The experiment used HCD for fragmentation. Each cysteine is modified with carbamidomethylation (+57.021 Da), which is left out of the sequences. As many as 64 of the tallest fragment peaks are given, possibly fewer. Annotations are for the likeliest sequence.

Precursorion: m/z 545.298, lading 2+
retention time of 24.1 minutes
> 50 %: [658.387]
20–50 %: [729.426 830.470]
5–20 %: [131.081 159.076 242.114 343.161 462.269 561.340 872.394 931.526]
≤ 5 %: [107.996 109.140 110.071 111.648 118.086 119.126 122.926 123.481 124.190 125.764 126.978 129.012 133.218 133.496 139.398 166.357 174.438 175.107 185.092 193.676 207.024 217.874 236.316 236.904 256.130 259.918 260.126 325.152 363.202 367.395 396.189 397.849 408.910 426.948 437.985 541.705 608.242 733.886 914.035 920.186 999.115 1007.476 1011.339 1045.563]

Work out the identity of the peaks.
363.202 = y3 +STR, 462.269 = y4 +V, 561.340 = y5 +V, 658.387 = y6 +P, 729.426 = y7 +A, 830.470 = y8 +T, 931.526 = y9 +T, 159.076 = b2 +AS, 260.126 = b3 +T, 242.114 = b3-H2O, 343.161 = b4-H2O, 131.081 = a2

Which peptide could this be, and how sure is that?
{"ASTTAPVVSTR": 0.99}

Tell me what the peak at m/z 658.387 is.
m/z 658.387 is identified as y6, representing the last 6 residues (PVVSTR), charge 1+.

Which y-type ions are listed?
y3, y4, y5, y6, y7, y8 and y9.

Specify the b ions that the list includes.
b2 and b3.